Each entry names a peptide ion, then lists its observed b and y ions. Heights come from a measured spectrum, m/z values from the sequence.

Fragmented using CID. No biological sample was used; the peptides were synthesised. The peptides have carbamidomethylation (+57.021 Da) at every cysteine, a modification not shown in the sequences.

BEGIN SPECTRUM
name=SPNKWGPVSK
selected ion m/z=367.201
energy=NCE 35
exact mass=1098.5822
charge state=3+
# m/z (Th);height;Ion
147.113;30;y1+
167.110;13;y3++
185.092;203;b2+
214.119;16;b4++
215.637;419;y4++
234.145;80;y2+
244.147;137;y5++
299.135;17;b3+
307.158;241;b5++
333.213;189;y3+
335.669;349;b6++
337.187;217;y6++
384.195;38;b7++
401.235;126;y7++
427.230;74;b4+
430.266;407;y4+
433.730;50;b8++
458.256;999;y8++
477.246;38;b9++
487.287;320;y5+
506.782;674;y9++
613.309;40;b5+
670.331;121;b6+
673.367;78;y6+
767.383;3;b7+
801.462;6;y7+
866.452;3;b8+
END SPECTRUM

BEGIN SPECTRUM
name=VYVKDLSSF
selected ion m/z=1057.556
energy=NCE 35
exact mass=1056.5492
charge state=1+
# m/z (Th);height;Ion
340.150;6;y3+
362.207;107;b3+
453.234;9;y4+
490.302;70;b4+
568.261;7;y5+
605.329;357;b5+
696.356;540;y6+
718.413;999;b6+
795.425;475;y7+
805.445;885;b7+
892.477;844;b8+
958.488;48;y8+
END SPECTRUM

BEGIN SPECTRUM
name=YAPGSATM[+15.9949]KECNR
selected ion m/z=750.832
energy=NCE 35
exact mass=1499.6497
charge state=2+
# m/z (Th);height;Ion
235.108;3;b2+
289.162;3;y2+
389.182;10;b4+
449.193;39;y3+
462.218;4;b9++
513.229;5;y8++
526.740;3;b10++
547.251;21;b6+
556.745;25;y9++
578.235;52;y4+
585.255;43;y10++
633.782;999;y11++
669.300;41;y12++
706.330;63;y5+
853.365;17;y6+
923.429;11;b9+
954.413;19;y7+
1025.450;29;y8+
1052.472;14;b10+
1112.482;11;y9+
1169.504;16;y10+
1266.557;26;y11+
1326.545;18;b12+
END SPECTRUM